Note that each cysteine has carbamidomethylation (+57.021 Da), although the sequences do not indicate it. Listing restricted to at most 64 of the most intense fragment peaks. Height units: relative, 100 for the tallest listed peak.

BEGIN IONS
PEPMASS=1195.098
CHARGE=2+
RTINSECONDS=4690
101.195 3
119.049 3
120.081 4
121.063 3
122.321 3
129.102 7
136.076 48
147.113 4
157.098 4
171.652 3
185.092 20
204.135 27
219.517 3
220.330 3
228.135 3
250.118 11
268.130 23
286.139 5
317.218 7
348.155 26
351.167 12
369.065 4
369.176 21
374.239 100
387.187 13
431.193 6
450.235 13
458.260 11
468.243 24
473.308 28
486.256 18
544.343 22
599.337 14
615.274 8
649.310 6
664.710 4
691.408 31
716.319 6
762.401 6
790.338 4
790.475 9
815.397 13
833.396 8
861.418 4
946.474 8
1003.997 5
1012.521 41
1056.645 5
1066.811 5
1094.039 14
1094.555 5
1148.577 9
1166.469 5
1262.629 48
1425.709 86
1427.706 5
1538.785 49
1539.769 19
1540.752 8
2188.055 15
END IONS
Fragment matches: 374.239 [y(4)]; 1425.709 [y(13)]; 1538.785 [y(14)]; 136.076 [immonium Y]; 1262.629 [y(12)]; 1012.521 [y(19)(2+)]; 691.408 [y(7)]; 473.308 [y(5)]; 204.135 [y(2)]; 348.155 [b(3)-18]; 268.130 [int PST-18]; 544.343 [y(6)]; 185.092 [b(2)-18]; 486.256 [int PSTTV]; 599.337 [int PSTTVI]; 1094.039 [y(20)(2+)]; 387.187 [int PSTT]; 790.475 [y(8)]; 1148.577 [y(11)]; 833.396 [b(8)-18]; 946.474 [b(9)-18]; 129.102 [y(1)-18]; 317.218 [y(3)]; 1003.997 [y(19)-17(2+)]; 286.139 [int PST]; 147.113 [y(1)]; 157.098 [int VG]; 120.081 [immonium F]; 228.135 [int AVG]
Leading candidate: TTYPSTTVIYNNDEVFAVGLGK
Confidence: secure
Not ruled out: none in contention
PTMs: none | Explained intensity: 74% | Bonds covered: 14 of 21 | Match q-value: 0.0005 | Precursor neutral mass: 2388.181 Da | Stretches of unproven order: P4-V8, N12-E14

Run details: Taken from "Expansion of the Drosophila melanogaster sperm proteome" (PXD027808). The sample comes from Drosophila melanogaster. Sample conditions: strain: w1118; material: sperm from seminal vesicles; time: 7 days old; medium: cornmeal medium. The digestion used trypsin. Mass spectrometer: Q Exactive.